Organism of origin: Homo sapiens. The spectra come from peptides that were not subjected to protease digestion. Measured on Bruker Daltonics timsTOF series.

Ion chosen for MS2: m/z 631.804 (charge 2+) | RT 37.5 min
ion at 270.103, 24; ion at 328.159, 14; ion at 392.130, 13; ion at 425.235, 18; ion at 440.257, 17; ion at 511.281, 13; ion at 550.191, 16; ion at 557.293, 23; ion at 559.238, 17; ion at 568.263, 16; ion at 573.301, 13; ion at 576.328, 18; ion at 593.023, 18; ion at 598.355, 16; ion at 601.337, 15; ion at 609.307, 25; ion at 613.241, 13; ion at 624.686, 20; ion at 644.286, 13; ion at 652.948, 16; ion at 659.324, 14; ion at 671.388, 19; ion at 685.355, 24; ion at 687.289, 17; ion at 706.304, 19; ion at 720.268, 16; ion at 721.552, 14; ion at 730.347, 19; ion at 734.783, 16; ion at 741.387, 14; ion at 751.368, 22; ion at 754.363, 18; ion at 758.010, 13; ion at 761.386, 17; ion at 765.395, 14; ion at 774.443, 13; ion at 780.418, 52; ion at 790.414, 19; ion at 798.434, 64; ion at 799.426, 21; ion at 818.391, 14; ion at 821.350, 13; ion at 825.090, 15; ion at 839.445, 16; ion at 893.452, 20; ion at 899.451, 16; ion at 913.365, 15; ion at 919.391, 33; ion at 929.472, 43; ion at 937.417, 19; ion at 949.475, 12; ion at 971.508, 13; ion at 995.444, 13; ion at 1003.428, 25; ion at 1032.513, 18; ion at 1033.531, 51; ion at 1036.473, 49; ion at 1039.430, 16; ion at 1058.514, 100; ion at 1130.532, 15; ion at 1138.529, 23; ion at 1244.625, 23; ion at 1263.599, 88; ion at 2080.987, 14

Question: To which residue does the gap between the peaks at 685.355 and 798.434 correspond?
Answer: A gap of 113.079 fits leucine or isoleucine (L/I), residue mass 113.084.

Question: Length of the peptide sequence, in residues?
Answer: Length: 10 residues.

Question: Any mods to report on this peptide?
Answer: No, nothing to report.

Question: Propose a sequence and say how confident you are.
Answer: AEKVEQLMEW (0.99)

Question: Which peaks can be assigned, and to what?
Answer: b5 = 557.29 | b6 = 685.36 | b7-H2O = 780.42 | b7 = 798.43 | b7 isotope = 799.43 | b8 = 929.47 | b9 = 1058.51